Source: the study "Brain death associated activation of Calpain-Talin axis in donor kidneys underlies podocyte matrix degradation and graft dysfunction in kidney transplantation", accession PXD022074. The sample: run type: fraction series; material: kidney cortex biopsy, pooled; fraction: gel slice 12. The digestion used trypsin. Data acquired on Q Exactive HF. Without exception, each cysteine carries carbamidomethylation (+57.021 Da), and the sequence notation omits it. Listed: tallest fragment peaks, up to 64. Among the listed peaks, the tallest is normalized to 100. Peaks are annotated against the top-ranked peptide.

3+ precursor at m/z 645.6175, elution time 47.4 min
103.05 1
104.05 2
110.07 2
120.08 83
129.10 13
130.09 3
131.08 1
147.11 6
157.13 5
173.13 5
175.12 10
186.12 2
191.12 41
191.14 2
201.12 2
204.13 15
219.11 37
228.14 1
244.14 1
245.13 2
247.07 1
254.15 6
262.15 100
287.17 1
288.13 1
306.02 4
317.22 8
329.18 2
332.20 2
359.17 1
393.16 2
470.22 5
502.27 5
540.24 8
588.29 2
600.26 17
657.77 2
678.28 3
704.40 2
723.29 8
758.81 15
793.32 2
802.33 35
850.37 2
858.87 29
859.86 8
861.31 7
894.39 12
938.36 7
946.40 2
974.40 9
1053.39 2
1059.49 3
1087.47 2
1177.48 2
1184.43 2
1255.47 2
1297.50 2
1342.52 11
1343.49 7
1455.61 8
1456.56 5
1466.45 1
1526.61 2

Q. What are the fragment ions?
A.
262.15,y2
120.08,Imm-F
191.12,a2
219.11,b2
802.33,y13²⁺
858.87,y14²⁺
600.26,y9²⁺
758.81,y12²⁺
894.39,y15²⁺
175.12,y1
723.29,y11²⁺
540.24,y4
173.13,LS-CO internal
470.22,y7²⁺
657.77,y10²⁺
1297.50,y10-NH3
201.12,LS internal
104.05,Imm-M
850.37,y14-NH3²⁺
245.13,y2-NH3
332.20,b3
793.32,y13-H2O²⁺
244.14,y2-H2O
247.07,MD internal
359.17,y3-H2O

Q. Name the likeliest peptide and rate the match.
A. FALSAMDMEQRDYDSR
How sure: 0.99